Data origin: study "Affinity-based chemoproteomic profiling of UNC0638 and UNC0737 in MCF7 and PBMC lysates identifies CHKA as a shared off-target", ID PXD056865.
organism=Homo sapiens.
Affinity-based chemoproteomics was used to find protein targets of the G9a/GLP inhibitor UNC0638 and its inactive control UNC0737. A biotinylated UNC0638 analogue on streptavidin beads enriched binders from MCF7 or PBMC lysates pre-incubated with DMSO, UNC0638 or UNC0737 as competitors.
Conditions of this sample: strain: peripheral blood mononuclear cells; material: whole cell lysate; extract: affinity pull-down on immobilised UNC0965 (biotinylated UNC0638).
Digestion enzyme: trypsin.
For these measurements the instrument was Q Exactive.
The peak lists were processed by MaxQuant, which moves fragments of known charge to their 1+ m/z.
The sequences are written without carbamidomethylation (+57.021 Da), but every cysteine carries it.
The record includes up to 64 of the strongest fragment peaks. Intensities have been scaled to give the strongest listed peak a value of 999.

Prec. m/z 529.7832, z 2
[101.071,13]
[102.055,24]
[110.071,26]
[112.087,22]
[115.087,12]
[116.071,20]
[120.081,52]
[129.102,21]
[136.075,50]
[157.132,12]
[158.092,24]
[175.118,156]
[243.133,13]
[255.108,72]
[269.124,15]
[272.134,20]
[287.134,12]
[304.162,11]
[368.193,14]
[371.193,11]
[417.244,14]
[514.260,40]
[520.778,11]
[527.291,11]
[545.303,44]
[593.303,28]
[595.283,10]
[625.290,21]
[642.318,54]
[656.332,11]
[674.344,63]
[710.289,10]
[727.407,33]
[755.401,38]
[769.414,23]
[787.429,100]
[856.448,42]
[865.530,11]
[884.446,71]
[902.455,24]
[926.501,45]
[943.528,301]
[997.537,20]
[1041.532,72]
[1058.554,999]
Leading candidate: DRLEQLER, near certain, 99%
Mods: none
Formula: C43H75N15O16
Theoretical neutral mass: 1057.5516 Da
Mass error: +0.2 ppm
Matched intensity: 86%
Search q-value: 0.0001
Annotation: 101.071 imm. Q, 102.055 imm. E, 112.087 imm. R-NH3, 158.092 y1-NH3+, 175.118 y1+, 243.133 int(LE), 255.108 b2-NH3+, 272.134 b2+, 287.134 y2-NH3+, 304.162 y2+, 368.193 b3-NH3+, 371.193 int(LEQ), 417.244 y3+, 514.260 b4+, 520.778 precursor-H2O++, 527.291 y4-H2O+, 545.303 y4+, 625.290 b5-NH3+, 642.318 b5+, 656.332 y5-H2O+, 674.344 y5+, 727.407 a6+, 755.401 b6+, 769.414 y6-H2O+, 787.429 y6+, 856.448 a7+, 884.446 b7+, 926.501 y7-NH3+, 943.528 y7+, 1058.554 precursor+